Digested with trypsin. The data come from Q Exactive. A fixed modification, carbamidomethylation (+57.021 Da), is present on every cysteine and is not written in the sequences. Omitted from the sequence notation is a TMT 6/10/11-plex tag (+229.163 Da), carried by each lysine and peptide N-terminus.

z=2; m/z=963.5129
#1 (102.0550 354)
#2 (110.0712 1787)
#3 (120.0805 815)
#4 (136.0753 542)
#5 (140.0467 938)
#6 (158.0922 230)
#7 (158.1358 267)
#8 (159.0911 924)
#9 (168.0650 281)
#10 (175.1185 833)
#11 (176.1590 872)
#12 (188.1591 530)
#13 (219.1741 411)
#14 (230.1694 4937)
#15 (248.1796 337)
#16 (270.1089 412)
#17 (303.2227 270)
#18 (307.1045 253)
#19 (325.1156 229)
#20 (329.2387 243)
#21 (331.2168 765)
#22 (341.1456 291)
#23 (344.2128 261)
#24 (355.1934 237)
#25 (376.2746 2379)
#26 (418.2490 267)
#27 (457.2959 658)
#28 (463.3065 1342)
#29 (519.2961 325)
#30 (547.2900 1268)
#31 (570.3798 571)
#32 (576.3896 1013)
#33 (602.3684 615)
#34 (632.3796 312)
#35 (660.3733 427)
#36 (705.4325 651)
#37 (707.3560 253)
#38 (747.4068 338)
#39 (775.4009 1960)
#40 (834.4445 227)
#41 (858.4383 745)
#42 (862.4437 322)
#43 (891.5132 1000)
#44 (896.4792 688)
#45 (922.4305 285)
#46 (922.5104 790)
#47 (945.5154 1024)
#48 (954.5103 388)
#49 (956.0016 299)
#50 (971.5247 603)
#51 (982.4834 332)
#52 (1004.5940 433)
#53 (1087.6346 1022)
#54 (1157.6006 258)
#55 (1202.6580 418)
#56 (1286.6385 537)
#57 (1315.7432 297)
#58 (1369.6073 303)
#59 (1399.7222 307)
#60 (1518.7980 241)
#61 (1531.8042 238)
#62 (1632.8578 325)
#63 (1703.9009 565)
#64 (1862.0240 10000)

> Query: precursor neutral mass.
Taking the proton mass 1.00728 off the m/z and then multiplying by 2 gives 1925.011 Da.

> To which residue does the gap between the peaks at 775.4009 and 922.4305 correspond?
The interval measures 147.0296 and matches methionine (M) with oxidation, residue mass 147.0354.

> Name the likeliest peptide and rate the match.
#1 TSEIDM[Oxidation]LWELSK [strong, 90%]

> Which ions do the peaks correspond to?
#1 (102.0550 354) Imm-E
#2 (110.0712 1787) ?
#3 (120.0805 815) ?
#4 (136.0753 542) ?
#5 (140.0467 938) ?
#6 (158.0922 230) ?
#7 (158.1358 267) ?
#8 (159.0911 924) Imm-W
#9 (168.0650 281) ?
#10 (175.1185 833) ?
#11 (176.1590 872) ?
#12 (188.1591 530) ?
#13 (219.1741 411) ?
#14 (230.1694 4937) intact tag
#15 (248.1796 337) ?
#16 (270.1089 412) ?
#17 (303.2227 270) a1
#18 (307.1045 253) ?
#19 (325.1156 229) ?
#20 (329.2387 243) ?
#21 (331.2168 765) b1
#22 (341.1456 291) ?
#23 (344.2128 261) ?
#24 (355.1934 237) ?
#25 (376.2746 2379) y1
#26 (418.2490 267) b2
#27 (457.2959 658) ?
#28 (463.3065 1342) y2
#29 (519.2961 325) a3
#30 (547.2900 1268) b3
#31 (570.3798 571) ?
#32 (576.3896 1013) y3
#33 (602.3684 615) ?
#34 (632.3796 312) a4
#35 (660.3733 427) b4
#36 (705.4325 651) y4
#37 (707.3560 253) ?
#38 (747.4068 338) a5
#39 (775.4009 1960) b5
#40 (834.4445 227) ?
#41 (858.4383 745) b6-CH4SO
#42 (862.4437 322) ?
#43 (891.5132 1000) y5
#44 (896.4792 688) ?
#45 (922.4305 285) b6
#46 (922.5104 790) ?
#47 (945.5154 1024) ?
#48 (954.5103 388) precursor-H2O^2+
#49 (956.0016 299) ?
#50 (971.5247 603) b7-CH4SO
#51 (982.4834 332) ?
#52 (1004.5940 433) y6
#53 (1087.6346 1022) y7-CH4SO
#54 (1157.6006 258) b8-CH4SO
#55 (1202.6580 418) y8-CH4SO
#56 (1286.6385 537) b9-CH4SO
#57 (1315.7432 297) y9-CH4SO
#58 (1369.6073 303) ?
#59 (1399.7222 307) b10-CH4SO
#60 (1518.7980 241) ?
#61 (1531.8042 238) ?
#62 (1632.8578 325) ?
#63 (1703.9009 565) ?
#64 (1862.0240 10000) ?

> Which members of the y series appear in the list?
y1, y2, y3, y4, y5 and y6.

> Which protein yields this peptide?
NADH dehydrogenase [ubiquinone] flavoprotein 1, mitochondrial (NEMVEDRAFT_v1g181539, A7RST7), residues 417 to 428.